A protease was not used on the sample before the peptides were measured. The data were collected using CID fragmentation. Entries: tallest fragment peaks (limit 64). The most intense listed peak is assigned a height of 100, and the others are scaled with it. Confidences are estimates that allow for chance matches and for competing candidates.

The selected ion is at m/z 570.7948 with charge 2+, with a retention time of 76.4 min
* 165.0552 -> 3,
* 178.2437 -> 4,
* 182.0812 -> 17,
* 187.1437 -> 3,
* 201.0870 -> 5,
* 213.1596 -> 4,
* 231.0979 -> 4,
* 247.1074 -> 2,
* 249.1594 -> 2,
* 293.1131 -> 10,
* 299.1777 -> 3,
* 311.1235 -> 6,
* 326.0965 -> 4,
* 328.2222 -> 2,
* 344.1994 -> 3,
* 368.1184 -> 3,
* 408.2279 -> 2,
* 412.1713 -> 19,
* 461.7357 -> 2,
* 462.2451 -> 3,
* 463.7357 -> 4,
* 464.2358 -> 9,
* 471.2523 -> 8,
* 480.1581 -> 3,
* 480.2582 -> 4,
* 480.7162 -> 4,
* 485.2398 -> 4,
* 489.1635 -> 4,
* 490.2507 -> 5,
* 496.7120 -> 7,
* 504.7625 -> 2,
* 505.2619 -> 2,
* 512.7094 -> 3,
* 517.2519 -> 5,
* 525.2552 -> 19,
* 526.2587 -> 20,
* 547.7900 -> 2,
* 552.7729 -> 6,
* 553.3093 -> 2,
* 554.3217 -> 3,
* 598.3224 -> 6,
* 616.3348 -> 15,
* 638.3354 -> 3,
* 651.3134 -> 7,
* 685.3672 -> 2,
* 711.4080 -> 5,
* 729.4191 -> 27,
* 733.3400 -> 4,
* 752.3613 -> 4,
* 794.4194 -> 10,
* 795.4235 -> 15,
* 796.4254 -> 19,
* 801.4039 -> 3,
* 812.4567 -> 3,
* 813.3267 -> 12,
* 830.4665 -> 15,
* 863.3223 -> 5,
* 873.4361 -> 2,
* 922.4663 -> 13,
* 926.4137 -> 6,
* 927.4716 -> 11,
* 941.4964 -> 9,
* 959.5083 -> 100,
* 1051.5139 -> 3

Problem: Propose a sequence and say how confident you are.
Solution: EPIYIITEY
Confidence in the match: firm, 99%

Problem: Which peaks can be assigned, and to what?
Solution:
m/z 959.5083: b8
m/z 729.4191: b6
m/z 525.2552: y4
m/z 412.1713: y3
m/z 182.0812: y1
m/z 830.4665: b7
m/z 616.3348: b5
m/z 293.1131: y2-H2O
m/z 941.4964: b8-H2O
m/z 598.3224: b5-H2O
m/z 311.1235: y2
m/z 711.4080: b6-H2O
m/z 231.0979: int. TE
m/z 485.2398: b4-H2O
m/z 638.3354: y5
m/z 812.4567: b7-H2O
m/z 801.4039: y6
m/z 328.2222: int. IIT

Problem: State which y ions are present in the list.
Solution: y1, y2, y3, y4, y5 and y6.

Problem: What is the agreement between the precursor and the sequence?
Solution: Calculated m/z 570.7948 implies an error of 0.0 ppm.

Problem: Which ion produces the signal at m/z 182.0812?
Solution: m/z 182.0812 is assigned as y1, that is, the last residue (Y), charge 1+.

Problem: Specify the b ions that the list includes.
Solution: b5, b6, b7 and b8.